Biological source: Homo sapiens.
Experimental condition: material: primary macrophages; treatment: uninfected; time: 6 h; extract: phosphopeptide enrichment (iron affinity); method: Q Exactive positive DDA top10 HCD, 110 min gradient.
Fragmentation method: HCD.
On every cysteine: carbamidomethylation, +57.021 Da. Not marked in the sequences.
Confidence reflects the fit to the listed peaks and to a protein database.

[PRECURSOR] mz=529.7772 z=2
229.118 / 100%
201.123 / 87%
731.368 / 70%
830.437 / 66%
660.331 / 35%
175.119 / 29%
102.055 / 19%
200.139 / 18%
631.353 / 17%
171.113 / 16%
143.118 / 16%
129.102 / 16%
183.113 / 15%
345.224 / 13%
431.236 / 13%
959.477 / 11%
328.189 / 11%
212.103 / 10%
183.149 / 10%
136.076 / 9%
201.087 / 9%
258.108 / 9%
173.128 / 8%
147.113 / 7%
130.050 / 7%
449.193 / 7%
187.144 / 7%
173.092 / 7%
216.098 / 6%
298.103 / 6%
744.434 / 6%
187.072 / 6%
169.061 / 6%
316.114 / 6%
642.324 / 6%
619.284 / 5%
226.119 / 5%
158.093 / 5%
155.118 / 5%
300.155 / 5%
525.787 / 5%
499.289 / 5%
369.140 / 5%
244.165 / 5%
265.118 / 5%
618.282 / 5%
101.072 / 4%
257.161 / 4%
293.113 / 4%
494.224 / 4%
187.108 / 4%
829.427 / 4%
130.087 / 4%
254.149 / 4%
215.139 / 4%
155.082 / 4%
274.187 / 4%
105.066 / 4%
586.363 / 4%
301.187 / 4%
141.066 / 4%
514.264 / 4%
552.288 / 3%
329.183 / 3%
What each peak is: 175.12 = y1 | 274.19 = y2 | 345.22 = y3 | 660.33 = y6 | 731.37 = y7 | 830.44 = y8 | 959.48 = y9 | 229.12 = b2 | 328.19 = b3 | 158.09 = y1-NH3 | 257.16 = y2-NH3 | 514.26 = y5-NH3 | 642.32 = y6-H2O | 201.12 = a2 | 143.12 = internal VA-CO | 169.06 = internal EG-H2O | 171.11 = internal VA | 173.09 = internal AE-CO | 187.07 = internal EG | 201.09 = internal AE | 258.11 = internal AEG | 298.10 = internal EGE-H2O | 300.16 = internal EVA | 316.11 = internal EGE | 102.06 = imm. E
Putative peptide: VEVAEGEAVR [99%]
Calculated mass: 1057.5404 Da | Error: -0.5 ppm | Matched intensity: 68% | Bond coverage: 7 of 9 | Precursor neutral mass: 1057.540 Da